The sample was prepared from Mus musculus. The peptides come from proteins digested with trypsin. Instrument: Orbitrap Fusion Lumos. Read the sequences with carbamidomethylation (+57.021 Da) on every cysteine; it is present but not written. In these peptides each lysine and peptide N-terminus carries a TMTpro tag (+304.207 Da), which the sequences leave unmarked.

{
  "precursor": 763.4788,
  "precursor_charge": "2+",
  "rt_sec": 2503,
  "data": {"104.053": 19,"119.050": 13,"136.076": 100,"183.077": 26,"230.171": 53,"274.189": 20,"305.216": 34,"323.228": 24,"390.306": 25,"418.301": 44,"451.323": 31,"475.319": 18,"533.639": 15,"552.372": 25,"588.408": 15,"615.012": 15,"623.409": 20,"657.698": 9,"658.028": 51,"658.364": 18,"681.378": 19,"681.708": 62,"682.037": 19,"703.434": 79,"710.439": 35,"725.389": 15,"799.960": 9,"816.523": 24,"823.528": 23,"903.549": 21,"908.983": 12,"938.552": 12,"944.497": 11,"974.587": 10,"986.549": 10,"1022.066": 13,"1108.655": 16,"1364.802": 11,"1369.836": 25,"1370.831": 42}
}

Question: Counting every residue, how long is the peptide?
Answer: 9 residues in total.

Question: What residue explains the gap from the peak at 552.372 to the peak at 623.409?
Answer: Peak-to-peak difference 71.037; matches alanine (A), residue mass 71.037.

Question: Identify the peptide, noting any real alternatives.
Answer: LGLDISATK
Estimated probability: 0.99
Alternative assignments: nothing close

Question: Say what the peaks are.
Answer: 451.32 y1, 552.37 y2, 623.41 y3, 710.44 y4, 823.53 y5, 938.55 y6, 1108.66 y8, 418.30 b1, 475.32 b2, 588.41 b3, 703.43 b4, 816.52 b5, 903.55 b6, 974.59 b7, 390.31 a1, 305.22 intact tag

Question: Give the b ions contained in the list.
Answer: b1, b2, b3, b4, b5, b6 and b7.

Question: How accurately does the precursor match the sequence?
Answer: The calculated m/z equals 763.4759; accordingly, the error equals +3.8 ppm.

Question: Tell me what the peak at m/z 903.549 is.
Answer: The annotation at m/z 903.549 is b6, which stands for the first 6 residues (LGLDIS), charge 1+.